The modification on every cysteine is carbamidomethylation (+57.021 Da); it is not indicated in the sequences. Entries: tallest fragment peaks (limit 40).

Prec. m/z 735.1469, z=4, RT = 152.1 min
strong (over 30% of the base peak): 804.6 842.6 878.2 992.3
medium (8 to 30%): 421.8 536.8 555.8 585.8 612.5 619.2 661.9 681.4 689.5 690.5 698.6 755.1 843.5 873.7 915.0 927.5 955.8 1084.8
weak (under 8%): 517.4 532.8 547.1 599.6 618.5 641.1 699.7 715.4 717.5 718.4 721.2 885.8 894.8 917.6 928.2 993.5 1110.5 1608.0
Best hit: (+26)-IGITHFAQSELGDIVFVELPEVGAEIK [50%]
Peak identities:
  517.4 y5
  842.6 y8
  421.8 y8^2
  955.8 y9
  1084.8 y10
  715.4 y13^2
  894.8 b8
  1110.5 b10
  555.8 b10^2
  612.5 b11^2
  641.1 b12^2
  698.6 b13^2
  755.1 b14^2
  1608.0 b15
  804.6 b15^2
  878.2 b16^2
  927.5 b17^2
  992.3 b18^2
  599.6 y6-NH3
  689.5 b13-H2O^2
  843.5 y8+i

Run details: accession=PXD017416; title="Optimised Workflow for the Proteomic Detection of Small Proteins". This sample is of Bacillus subtilis subsp. subtilis str. 168 origin. The sample: strain: 168 trp+; material: cells; extract: trypsin digest; method: LTQ Orbitrap Elite, CID. Digestion of the proteins employed trypsin. Which fragmentation method? CID. Fragment m/z values are accurate only to about 0.5.